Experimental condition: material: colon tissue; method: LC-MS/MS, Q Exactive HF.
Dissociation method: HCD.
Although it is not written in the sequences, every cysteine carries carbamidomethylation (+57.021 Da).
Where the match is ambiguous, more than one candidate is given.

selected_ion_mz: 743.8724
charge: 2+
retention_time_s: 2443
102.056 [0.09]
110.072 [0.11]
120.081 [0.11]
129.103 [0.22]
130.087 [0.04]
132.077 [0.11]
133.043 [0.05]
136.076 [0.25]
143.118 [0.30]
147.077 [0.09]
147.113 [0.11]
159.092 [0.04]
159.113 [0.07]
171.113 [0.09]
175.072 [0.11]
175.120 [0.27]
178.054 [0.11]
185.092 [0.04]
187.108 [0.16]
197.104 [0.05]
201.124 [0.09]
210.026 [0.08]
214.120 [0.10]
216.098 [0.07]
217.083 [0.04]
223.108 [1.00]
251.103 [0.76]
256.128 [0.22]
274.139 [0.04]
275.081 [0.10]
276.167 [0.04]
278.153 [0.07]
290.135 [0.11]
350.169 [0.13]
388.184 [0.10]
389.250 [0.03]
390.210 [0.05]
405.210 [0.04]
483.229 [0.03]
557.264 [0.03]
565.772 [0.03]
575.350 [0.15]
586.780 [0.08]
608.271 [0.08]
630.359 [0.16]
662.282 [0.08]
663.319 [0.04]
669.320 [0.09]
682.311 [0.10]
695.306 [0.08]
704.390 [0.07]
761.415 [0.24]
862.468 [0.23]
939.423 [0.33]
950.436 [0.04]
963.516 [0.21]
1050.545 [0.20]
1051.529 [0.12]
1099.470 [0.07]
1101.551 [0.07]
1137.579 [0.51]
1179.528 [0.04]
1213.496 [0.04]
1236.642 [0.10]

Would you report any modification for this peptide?
No, none.

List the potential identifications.
- SYVSSTTGESVITR (prob. 99%)

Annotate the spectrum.
102.06: immonium E, 136.08: immonium Y, 147.08: internal SS-CO, 159.11: internal VS-CO, 175.07: internal SS, 175.12: y1, 187.11: internal VS, 217.08: internal ES, 223.11: a2, 251.10: b2, 256.13: internal VSS-H2O, 274.14: internal VSS, 276.17: y2, 290.14: internal STT, 350.17: b3, 389.25: y3, 575.35: y5, 704.39: y6, 761.42: y7, 862.47: y8, 963.52: y9, 1050.55: y10, 1137.58: y11, 1236.64: y12

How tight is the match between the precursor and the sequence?
Referenced to the computed m/z of 743.8728, the error is -0.6 ppm.